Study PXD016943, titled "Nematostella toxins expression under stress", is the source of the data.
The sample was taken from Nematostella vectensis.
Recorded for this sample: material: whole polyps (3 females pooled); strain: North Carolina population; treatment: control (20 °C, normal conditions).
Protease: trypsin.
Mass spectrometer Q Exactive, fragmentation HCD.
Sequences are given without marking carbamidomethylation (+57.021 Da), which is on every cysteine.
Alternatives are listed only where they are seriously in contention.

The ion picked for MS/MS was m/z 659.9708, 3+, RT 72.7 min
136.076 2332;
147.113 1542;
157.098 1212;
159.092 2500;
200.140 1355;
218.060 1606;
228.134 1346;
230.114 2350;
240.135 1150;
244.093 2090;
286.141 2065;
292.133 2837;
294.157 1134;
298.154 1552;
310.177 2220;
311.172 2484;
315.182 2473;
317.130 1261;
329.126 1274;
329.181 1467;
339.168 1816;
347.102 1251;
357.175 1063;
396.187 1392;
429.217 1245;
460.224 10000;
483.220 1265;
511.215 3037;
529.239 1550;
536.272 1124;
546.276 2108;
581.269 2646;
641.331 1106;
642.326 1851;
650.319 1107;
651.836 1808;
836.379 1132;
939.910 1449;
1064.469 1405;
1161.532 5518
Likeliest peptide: VGCGEWKPPMADNPEYK
Confidence: firm, 99%
Formula: C87H128N22O27S2
Calculated mass: 1976.8761 Da
Precursor error: +7.3 ppm
Share of listed intensity explained: 33%
Cleavages seen: 10 of 16
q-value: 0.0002
Species: Nematostella vectensis
Order taken from the database: G4-K7, P9-M10, A11-D12, P14-E15
Peak annotations: 136.076 is immonium Y, 147.113 is y1, 157.098 is b2, 159.092 is immonium W, 310.177 is y2, 317.130 is b3, 347.102 is int. CGE, 536.272 is y4, 581.269 is y10^2+, 650.319 is y5, 836.379 is y7, 939.910 is y16^2+, 1064.469 is y9, 1161.532 is y10